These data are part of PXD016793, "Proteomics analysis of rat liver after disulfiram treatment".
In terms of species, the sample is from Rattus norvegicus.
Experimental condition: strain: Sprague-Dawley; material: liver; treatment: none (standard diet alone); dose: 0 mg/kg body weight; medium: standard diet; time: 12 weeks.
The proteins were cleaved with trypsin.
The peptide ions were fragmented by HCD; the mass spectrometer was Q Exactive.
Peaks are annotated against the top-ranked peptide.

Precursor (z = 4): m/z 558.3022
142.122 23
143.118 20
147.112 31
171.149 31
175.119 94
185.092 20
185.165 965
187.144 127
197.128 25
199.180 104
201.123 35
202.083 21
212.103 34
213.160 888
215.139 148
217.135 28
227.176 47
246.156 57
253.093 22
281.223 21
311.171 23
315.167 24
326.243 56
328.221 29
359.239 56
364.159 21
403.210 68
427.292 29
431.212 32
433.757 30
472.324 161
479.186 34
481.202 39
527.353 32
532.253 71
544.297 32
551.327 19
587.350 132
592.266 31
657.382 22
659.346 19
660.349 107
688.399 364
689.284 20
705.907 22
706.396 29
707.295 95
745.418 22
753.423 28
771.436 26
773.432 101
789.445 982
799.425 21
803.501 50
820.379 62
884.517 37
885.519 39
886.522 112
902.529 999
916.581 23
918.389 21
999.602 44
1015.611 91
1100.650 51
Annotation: 175.119 = y1; 403.210 = y3; 532.253 = y4; 660.349 = y5; 773.432 = y6; 886.522 = y7; 999.602 = y8; 1100.650 = y9; 657.382 = y11^2+; 705.907 = y12^2+; 592.266 = b5; 820.379 = b7
Proposed sequence: IPEHDLDPNVTIILKEPMR (highly likely)
Chemical formula: C99H164N26O30S
Cleavages seen: 11 of 18
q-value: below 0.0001
Neutral mass: 2229.180 Da
Apparently also in the isolation window: VLITTDLLAR (2+, m/z 557.85): 213.160 = b2; 246.156 = y2; 326.243 = b3; 359.239 = y3; 427.292 = b4; 472.324 = y4; 587.350 = y5; 688.399 = y6; 789.445 = y7; 902.529 = y8; 1015.611 = y9